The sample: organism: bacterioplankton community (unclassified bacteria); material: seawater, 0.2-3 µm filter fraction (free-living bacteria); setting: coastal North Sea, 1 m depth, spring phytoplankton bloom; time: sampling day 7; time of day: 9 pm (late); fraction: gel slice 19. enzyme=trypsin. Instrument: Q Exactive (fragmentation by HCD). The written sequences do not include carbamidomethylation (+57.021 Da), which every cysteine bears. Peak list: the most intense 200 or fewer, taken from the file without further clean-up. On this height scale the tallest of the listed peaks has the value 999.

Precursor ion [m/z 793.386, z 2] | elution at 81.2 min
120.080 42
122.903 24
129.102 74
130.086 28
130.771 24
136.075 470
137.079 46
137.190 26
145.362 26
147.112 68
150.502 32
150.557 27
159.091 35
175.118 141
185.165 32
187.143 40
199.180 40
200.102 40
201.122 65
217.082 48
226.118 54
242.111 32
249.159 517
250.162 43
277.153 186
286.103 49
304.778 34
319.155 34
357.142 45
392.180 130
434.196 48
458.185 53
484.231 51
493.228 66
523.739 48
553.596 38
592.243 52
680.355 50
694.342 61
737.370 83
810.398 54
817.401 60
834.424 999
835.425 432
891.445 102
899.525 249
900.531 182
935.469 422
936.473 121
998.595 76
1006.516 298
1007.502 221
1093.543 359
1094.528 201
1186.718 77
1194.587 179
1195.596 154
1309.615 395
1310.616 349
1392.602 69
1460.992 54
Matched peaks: 175.12 is y1 +R | 680.36 is y5 | 737.37 is y6 +G | 834.42 is y7 +P | 935.47 is y8 +T | 1006.52 is y9 +A | 1093.54 is y10 +S | 1194.59 is y11 +T | 1309.62 is y12 +D | 277.15 is b2 +YL | 392.18 is b3 +D | 493.23 is b4 +T | 817.40 is y7-17 | 249.16 is a2 | 217.08 is internal DT | 136.08 is imm. Y | 159.09 is imm. W | 137.08 is imm. Y 13C | 250.16 is a2 13C | 835.43 is y7 13C | 936.47 is y8 13C | 1195.60 is y11 13C | 1310.62 is y12 13C
ID: YLDTSATPGGWVYR (confidence 99%)
Mods: none
Elemental formula: C73H104N18O22
Precursor neutral mass: 1584.757 Da
Stretches of unproven order: Y1-L2, G10-Y13